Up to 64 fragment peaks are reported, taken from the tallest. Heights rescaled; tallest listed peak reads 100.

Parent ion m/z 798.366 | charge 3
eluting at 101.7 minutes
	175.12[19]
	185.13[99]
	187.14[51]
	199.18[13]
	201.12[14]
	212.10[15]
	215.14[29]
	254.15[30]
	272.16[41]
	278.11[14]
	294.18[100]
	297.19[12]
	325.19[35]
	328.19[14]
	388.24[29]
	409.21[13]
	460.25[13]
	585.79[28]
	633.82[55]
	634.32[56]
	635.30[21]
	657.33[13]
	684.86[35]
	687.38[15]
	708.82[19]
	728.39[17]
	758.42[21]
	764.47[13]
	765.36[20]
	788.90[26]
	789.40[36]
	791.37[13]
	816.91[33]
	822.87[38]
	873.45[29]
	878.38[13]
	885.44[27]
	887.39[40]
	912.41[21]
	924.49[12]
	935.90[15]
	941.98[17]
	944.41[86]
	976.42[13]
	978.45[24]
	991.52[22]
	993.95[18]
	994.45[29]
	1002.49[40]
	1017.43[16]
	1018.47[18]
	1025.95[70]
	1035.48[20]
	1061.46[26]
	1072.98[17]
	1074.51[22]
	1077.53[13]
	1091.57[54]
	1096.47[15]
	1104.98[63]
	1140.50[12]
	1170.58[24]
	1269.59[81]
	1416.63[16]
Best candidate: LASAYNEDIM(+15.99)PHTNYTFDFK - very high
Modified residues: oxidation on M10 | Formula: C108H153N25O35S | Theoretical neutral mass: 2392.0682 Da | Intensity explained: 53% | Cleavages seen: 14 of 19 | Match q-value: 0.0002 | Protein match: poly(A)-specific ribonuclease (twin, Q8IMX1) | Position in protein: 478-497 | Precursor neutral mass: 2392.076 Da | Residues the ladder does not order: P11-H12, T13-Y15, T16-F17, F19-K20
Peak identities: 294.18 is y2; 409.21 is y3; 657.33 is y5; 1035.48 is y8; 1269.59 is y10; 635.30 is y10++; 1416.63 is y11; 708.82 is y11++; 765.36 is y12++; 822.87 is y13++; 887.39 is y14++; 944.41 is y15++; 1025.95 is y16++; 1061.46 is y17++; 1104.98 is y18++; 1140.50 is y19++; 185.13 is b2; 272.16 is b3; 878.38 is y14-H2O++; 912.41 is y15-CH4SO++; 935.90 is y15-NH3++; 993.95 is y16-CH4SO++; 1017.43 is y16-NH3++; 1072.98 is y18-CH4SO++; 1096.47 is y18-NH3++; 254.15 is b3-H2O; 325.19 is b4-H2O; 278.11 is int. YN; 994.45 is y16-CH4SO++ isotope

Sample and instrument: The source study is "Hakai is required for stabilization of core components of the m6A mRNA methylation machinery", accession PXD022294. Sample origin: Drosophila melanogaster. Experimental condition: strain: S2R+; material: cells; silac mix: Hakai knockdown (heavy) vs lacZ control knockdown (light), forward. The proteins had been digested by trypsin. The peptide ions were fragmented by HCD; the mass spectrometer was Q Exactive Plus.